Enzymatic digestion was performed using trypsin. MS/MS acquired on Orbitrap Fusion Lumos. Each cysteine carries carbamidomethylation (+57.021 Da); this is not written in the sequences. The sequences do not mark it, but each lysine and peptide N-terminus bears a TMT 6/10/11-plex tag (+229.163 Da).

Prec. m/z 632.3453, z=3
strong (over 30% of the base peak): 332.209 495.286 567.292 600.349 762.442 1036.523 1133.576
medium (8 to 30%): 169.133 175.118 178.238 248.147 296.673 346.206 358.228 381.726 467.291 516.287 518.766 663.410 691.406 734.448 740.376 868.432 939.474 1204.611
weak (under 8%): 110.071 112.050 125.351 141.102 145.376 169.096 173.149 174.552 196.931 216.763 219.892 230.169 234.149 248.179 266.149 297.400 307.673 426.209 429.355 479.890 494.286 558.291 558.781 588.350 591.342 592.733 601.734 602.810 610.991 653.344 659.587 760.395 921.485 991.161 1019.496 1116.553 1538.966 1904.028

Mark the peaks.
[(567.292, "y10++"), (495.286, "b2"), (1036.523, "y9"), (1133.576, "y10"), (762.442, "b5"), (691.406, "b4"), (518.766, "y9++"), (346.206, "b4++"), (381.726, "b5++"), (868.432, "y7"), (358.228, "b1"), (939.474, "y8"), (1204.611, "y11"), (740.376, "y6"), (467.291, "a2"), (175.118, "y1"), (734.448, "a5"), (663.410, "a4"), (248.147, "b2++"), (516.287, "y4"), (296.673, "b3++"), (653.344, "y5"), (558.781, "y10-NH3++"), (1019.496, "y9-NH3"), (141.102, "int(AP-CO)"), (426.209, "y7-NH3++"), (558.291, "y10-H2O++"), (1116.553, "y10-NH3"), (230.169, "whole tag"), (602.810, "y11++"), (266.149, "int(APP)"), (169.096, "int(AP)"), (760.395, "y14-H2O++"), (110.071, "immonium H")]

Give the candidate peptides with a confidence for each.
1. QHPVAPPAQSHNQVR, probability 99%

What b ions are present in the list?
b1, b2, b3, b4 and b5.

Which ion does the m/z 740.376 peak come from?
The peak at m/z 740.376 is y6: the last 6 residues (SHNQVR), charge 1+.

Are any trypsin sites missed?
No site was missed.

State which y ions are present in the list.
y1, y4, y5, y6, y7, y8, y9, y10 and y11.